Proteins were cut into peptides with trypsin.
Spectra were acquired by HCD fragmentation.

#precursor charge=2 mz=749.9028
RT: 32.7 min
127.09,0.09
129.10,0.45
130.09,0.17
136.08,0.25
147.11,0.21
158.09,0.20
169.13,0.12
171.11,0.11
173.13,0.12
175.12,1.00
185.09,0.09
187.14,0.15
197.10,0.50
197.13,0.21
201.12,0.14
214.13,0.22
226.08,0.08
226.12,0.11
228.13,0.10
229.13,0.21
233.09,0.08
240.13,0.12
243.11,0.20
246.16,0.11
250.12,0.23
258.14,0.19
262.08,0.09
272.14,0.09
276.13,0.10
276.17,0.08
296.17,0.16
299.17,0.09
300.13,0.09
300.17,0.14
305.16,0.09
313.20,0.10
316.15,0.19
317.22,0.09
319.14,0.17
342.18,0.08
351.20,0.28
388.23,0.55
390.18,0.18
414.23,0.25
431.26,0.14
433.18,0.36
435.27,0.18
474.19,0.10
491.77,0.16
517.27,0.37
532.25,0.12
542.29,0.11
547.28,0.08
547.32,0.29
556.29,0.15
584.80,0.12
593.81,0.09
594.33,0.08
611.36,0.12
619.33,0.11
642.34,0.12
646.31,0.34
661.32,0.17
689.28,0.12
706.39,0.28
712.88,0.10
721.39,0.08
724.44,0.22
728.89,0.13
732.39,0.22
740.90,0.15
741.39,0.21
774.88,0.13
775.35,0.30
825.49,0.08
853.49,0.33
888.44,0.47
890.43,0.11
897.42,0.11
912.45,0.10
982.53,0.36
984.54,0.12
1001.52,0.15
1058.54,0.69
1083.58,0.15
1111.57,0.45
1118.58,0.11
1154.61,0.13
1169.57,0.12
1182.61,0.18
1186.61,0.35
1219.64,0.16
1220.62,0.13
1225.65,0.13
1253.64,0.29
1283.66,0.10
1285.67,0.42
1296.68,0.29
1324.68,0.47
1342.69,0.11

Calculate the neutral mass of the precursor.
1497.791 Da, calculated as (m/z − 1.00728) × 2.

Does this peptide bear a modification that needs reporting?
No, nothing to report.

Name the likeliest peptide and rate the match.
GRVQGLLEEEAAAR
Match probability: 99%

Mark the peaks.
y1-17 at 158.09 | internal-GL at 171.11 | y1 at 175.12 | b2-17 at 197.10 | b2 at 214.13 | internal-VQ at 228.13 | y2-17 at 229.13 | y2 at 246.16 | b3-17 at 296.17 | internal-QGL at 299.17 | y3-17 at 300.17 | b3 at 313.20 | y4 at 388.23 | b9^2 at 491.77 | y5 at 517.27 | b10-18^2 at 547.28 | b10^2 at 556.29 | y11-18^2 at 584.80 | y11^2 at 593.81 | b6-17 at 594.33 | b6 at 611.36 | y6 at 646.31 | y13-17^2 at 712.88 | y13^2 at 721.39 | b7 at 724.44 | parent-18^2 at 740.90 | parent-17^2 at 741.39 | y7 at 775.35 | a8 at 825.49 | b8 at 853.49 | y8 at 888.44 | b9 at 982.53 | y9 at 1001.52 | y10 at 1058.54 | a10 at 1083.58 | b10 at 1111.57 | a11 at 1154.61 | y11-17 at 1169.57 | b11 at 1182.61 | y11 at 1186.61 | a12 at 1225.65 | b12 at 1253.64 | y12 at 1285.67 | a13 at 1296.68 | b13 at 1324.68

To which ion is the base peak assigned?
m/z 175.12 represents y1, namely the last residue (R), charge 1+.

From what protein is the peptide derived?
Sterile alpha motif domain-containing protein 1 (SAMD1, Q6SPF0), residues 271 to 284.